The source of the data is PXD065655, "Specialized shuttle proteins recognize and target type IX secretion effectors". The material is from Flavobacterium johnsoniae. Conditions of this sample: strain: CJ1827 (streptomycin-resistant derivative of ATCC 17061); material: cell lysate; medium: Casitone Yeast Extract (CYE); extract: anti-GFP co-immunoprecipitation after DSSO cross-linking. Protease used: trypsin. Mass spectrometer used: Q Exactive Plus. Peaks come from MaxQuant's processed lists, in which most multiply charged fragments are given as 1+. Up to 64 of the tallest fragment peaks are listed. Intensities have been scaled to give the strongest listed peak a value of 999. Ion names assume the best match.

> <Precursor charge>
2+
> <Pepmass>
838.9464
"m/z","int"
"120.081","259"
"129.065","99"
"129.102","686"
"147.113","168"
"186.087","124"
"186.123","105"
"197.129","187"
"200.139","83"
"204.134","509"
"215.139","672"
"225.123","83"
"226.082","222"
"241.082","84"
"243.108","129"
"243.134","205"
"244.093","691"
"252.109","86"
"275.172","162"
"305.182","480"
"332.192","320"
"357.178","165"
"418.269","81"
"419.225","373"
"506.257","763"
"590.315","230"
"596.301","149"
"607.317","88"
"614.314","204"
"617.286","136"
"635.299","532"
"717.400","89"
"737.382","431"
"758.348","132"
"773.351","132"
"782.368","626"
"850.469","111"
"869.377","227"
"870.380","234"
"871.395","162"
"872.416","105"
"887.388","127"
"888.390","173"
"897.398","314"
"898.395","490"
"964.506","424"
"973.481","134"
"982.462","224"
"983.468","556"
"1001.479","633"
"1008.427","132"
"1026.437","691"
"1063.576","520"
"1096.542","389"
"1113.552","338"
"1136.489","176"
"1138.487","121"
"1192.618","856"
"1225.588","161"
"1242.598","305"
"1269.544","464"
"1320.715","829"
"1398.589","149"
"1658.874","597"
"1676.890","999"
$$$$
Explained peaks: 147.113 [y1], 204.134 [y2], 305.182 [y3], 418.269 [y4], 590.315 [y5], 737.382 [y6], 850.469 [y7], 964.506 [y8], 1063.576 [y9], 1192.618 [y10], 1320.715 [y11], 717.400 [y12^2+], 244.093 [b2], 357.178 [b3], 614.314 [b5], 129.102 [y1-H2O], 186.123 [y2-H2O], 226.082 [b2-H2O], 596.301 [b5-H2O], 1242.598 [b10-NH3], 1676.890 [precursor], 120.081 [F immonium]
Top hit: ENIKEVNIFD(cam)ITGK
Certainty: high, 90%
Matched intensity: 42%; Residues whose order the peaks leave open: E1-N2